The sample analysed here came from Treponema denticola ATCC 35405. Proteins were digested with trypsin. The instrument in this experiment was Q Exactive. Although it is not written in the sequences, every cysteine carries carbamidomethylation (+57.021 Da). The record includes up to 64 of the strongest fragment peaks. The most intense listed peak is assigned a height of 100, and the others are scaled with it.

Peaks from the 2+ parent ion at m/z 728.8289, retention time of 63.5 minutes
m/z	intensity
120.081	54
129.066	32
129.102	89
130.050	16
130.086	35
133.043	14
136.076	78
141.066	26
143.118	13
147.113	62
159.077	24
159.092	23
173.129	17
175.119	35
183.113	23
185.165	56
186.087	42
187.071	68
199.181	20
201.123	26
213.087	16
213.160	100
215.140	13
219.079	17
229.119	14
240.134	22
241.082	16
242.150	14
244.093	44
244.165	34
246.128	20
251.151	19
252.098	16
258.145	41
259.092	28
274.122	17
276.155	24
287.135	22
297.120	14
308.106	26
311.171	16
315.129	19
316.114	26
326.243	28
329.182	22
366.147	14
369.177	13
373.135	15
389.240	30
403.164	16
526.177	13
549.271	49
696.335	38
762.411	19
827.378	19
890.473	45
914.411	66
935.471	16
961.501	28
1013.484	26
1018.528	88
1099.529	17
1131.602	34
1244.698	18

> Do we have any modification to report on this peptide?
None.

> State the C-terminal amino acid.
Lysine (K)

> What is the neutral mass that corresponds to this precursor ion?
Using (m/z − 1.00728) × 2, the mass is 1455.643 Da.

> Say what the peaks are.
147.113 y1, 276.155 y2, 389.240 y3, 549.271 y4, 696.335 y5, 827.378 y6, 914.411 y7, 1013.484 y8, 129.066 b2, 186.087 b3, 315.129 b4, 129.102 y1-H2O, 130.086 y1-NH3, 258.145 y2-H2O, 297.120 b4-H2O, 287.135 a4, 244.093 int. GGE, 316.114 int. GEE, 366.147 int. SMF, 373.135 int. GGEE, 403.164 int. CLE, 526.177 int. SMFC, 120.081 imm. F, 133.043 imm. C(cam)

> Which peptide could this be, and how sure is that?
1. AGGEEVSMFCLEK 0.99